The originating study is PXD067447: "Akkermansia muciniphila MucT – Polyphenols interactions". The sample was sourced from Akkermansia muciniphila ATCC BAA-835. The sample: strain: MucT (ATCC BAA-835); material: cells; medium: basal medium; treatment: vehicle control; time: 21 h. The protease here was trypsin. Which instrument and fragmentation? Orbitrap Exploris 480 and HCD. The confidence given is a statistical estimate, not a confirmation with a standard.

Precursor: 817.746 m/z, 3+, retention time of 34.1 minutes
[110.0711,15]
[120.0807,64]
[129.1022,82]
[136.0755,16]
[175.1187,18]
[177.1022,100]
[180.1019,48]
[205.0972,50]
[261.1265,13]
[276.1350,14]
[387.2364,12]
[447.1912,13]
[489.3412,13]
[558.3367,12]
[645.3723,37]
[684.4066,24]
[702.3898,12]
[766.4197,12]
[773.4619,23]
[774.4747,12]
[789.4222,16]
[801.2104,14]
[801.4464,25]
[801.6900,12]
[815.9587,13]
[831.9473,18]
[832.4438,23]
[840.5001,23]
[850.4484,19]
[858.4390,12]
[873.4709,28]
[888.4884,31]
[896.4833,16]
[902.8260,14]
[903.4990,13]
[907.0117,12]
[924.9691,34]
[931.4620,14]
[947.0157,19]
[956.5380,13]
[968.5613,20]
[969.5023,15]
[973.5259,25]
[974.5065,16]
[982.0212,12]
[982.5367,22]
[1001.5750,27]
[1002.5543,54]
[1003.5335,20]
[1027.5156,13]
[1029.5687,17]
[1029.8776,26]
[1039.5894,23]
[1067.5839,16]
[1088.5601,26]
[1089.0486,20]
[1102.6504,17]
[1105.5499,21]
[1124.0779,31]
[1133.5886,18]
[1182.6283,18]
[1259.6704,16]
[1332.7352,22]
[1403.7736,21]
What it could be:
1) GFADDSLDVQATENTGELVTKLK [90%]
Modifications: none | Calculated monoisotopic mass: 2450.2177 Da | Intensity explained: 36% | Source protein: Type I restriction enzyme endonuclease subunit (Amuc_1913, B2UNL0) | Species: Akkermansia muciniphila
What each peak is: 489.3412 is y4, 1102.6504 is y10, 1332.7352 is y12, 1403.7736 is y13, 702.3898 is y13 2+, 766.4197 is y14 2+, 815.9587 is y15 2+, 873.4709 is y16 2+, 973.5259 is y18 2+, 1088.5601 is y20 2+, 1124.0779 is y21 2+, 205.0972 is b2, 276.1350 is b3, 129.1022 is y1-H2O, 177.1022 is a2, 120.0807 is imm F
Another precursor seems to contribute: IM(+15.99)GEITKITEGIATKGNYDLVLDKSAQALR/4 at m/z 816.95, with 175.1187 is y1, 261.1265 is b2, 447.1912 is b4, 558.3367 is y5, 645.3723 is y6, 773.4619 is y7, 789.4222 is b7, 888.4884 is y8, 1001.5750 is y9